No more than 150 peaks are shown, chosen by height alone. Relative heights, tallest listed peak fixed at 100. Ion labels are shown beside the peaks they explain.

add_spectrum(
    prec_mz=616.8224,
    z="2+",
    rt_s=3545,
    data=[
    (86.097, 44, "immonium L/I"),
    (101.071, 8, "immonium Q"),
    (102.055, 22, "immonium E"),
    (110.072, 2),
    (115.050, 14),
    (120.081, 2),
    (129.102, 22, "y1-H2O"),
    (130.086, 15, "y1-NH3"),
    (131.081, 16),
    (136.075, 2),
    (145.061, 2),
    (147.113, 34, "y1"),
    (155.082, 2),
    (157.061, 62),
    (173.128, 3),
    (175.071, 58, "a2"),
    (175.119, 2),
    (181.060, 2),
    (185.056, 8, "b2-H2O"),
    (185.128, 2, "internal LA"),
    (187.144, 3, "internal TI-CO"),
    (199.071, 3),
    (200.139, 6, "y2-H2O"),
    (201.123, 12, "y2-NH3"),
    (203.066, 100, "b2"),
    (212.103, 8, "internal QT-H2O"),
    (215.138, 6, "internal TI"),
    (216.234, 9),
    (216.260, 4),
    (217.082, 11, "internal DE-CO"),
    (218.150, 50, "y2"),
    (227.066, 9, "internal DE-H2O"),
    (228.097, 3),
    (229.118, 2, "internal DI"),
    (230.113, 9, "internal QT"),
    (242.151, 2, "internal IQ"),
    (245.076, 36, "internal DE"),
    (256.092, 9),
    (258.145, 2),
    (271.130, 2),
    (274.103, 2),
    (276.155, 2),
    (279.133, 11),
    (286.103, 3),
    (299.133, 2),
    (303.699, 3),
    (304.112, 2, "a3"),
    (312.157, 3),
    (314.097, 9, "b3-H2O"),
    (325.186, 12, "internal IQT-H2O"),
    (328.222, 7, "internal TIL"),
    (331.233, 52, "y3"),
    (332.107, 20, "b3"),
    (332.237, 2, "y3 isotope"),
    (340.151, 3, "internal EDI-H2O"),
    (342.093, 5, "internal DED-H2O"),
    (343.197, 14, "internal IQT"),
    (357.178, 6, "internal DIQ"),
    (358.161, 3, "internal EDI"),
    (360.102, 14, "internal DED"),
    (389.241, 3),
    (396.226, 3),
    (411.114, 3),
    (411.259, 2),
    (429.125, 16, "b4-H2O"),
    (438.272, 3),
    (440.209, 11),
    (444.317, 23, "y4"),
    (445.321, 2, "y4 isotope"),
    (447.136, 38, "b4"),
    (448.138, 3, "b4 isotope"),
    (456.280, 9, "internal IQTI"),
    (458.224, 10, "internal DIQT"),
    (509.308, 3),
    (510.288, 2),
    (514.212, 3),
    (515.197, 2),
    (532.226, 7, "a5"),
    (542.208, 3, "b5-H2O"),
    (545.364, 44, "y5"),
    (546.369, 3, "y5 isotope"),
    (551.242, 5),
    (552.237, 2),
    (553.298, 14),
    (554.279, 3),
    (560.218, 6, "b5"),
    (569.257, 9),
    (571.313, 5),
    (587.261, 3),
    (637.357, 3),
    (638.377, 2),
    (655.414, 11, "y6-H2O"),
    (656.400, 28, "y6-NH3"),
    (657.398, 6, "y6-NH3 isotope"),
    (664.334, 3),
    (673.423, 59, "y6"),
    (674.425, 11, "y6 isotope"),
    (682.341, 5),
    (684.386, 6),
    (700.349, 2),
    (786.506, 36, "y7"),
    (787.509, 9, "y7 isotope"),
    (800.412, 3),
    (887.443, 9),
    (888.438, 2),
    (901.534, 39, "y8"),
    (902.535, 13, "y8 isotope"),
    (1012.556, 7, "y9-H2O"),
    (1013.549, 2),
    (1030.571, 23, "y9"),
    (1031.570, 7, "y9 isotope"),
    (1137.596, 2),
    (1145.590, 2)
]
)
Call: SDEDIQTILAK
Certainty: very strong
Also possible: n/a
Chemical formula: C52H89N13O21; Calculated monoisotopic mass: 1231.6296 Da; Mass error: +0.5 ppm; Matched intensity: 78%; Cleavages seen: 9 of 10; Protein: DUF1129 domain-containing protein (IGS65_009185, A0AAX1K249); Residues whose order the peaks leave open: S1-D2

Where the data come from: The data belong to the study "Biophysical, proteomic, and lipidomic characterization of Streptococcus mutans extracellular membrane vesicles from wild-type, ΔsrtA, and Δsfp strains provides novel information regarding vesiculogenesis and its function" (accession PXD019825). Sampled organism(s): Streptococcus mutans serotype C. Conditions of this sample: material: cytoplasmic membrane; medium: Terleckyj defined medium; genotype: sfp deletion. enzyme=trypsin. The mass spectrometer was Q Exactive HF.